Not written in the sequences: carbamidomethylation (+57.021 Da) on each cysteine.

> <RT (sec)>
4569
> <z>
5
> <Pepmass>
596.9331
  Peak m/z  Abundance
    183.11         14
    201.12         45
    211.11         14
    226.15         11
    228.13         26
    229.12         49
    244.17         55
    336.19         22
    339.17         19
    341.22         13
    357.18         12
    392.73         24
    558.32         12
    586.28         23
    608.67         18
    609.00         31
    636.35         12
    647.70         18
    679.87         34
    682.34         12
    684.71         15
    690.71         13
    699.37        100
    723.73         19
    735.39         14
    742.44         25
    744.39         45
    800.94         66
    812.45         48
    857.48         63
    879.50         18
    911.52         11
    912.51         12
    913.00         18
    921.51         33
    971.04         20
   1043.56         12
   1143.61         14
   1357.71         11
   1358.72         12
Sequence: LDDKNLLVEVQLLESKTYHALSNLPK, 0.99
Chemical formula: C134H222N34O42; Precursor mass error: +0.3 ppm; Share of listed intensity explained: 83%; Bond coverage: 16 of 25; From protein: 26S proteasome non-ATPase regulatory subunit 11 (Rpn6, Q7KLV9)
Labelled peaks: 244.17 [y(2)+] | 558.32 [y(5)+] | 742.44 [y(7)+] | 879.50 [y(8)+] | 1143.61 [y(10)+] | 679.87 [y(12)++] | 744.39 [y(13)++] | 800.94 [y(14)++] | 857.48 [y(15)++] | 921.51 [y(16)++] | 971.04 [y(17)++] | 647.70 [y(17)+++] | 690.71 [y(18)+++] | 723.73 [y(19)+++] | 229.12 [b(2)+] | 586.28 [b(5)+] | 699.37 [b(6)+] | 812.45 [b(7)+] | 911.52 [b(8)+] | 226.15 [y(2)-H2O+] | 735.39 [y(13)-H2O++] | 912.51 [y(16)-H2O++] | 913.00 [y(16)-NH3++] | 211.11 [b(2)-H2O+] | 682.34 [b(6)-NH3+] | 201.12 [a(2)+] | 228.13 [NL internal] | 339.17 [EVQ-H2O internal] | 341.22 [NLL internal] | 357.18 [EVQ internal]

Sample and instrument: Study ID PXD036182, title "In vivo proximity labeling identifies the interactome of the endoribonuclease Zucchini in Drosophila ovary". Material from Drosophila melanogaster was analysed. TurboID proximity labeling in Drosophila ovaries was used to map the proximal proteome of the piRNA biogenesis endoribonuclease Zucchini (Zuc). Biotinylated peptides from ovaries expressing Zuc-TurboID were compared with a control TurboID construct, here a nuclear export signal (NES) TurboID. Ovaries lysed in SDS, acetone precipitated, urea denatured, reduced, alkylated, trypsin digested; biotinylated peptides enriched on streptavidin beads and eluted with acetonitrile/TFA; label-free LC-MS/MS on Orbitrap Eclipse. Sample details: material: ovary; extract: streptavidin-enriched biotinylated peptides. The protease here was trypsin. The instrument in this experiment was Orbitrap Eclipse; ions were fragmented by HCD.